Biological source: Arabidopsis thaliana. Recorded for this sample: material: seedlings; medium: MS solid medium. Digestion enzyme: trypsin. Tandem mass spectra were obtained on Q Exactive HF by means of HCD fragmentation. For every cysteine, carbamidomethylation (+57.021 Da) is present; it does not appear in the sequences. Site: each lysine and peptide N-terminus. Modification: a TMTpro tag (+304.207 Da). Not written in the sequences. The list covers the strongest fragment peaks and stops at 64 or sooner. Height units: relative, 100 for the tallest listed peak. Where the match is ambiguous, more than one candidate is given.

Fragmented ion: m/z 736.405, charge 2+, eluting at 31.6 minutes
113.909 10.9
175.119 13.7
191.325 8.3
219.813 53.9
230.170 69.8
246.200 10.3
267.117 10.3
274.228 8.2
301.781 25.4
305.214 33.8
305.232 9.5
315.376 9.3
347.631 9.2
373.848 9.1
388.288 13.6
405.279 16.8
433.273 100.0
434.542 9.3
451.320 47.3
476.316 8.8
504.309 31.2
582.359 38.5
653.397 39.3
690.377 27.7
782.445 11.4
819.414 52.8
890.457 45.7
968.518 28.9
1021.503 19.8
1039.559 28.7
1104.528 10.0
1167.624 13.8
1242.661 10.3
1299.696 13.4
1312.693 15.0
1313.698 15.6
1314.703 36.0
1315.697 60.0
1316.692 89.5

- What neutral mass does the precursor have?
  1470.795 Da, obtained as 2 × (m/z − 1.00728).

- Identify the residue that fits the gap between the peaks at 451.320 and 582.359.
  The gap amounts to 131.039; the matching residue is methionine (M) at residue mass 131.040.

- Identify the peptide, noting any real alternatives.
  QAGEEAMK (99%)

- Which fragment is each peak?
  451.320 [y1] | 582.359 [y2] | 653.397 [y3] | 782.445 [y4] | 968.518 [y6] | 1039.559 [y7] | 433.273 [b1] | 504.309 [b2] | 690.377 [b4] | 819.414 [b5] | 890.457 [b6] | 1021.503 [b7] | 405.279 [a1] | 476.316 [a2] | 305.214 [whole tag]

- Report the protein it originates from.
  Calcium sensing receptor, chloroplastic (CAS, Q9FN48), residues 115 to 122 (other genes whose proteins hold it: 1).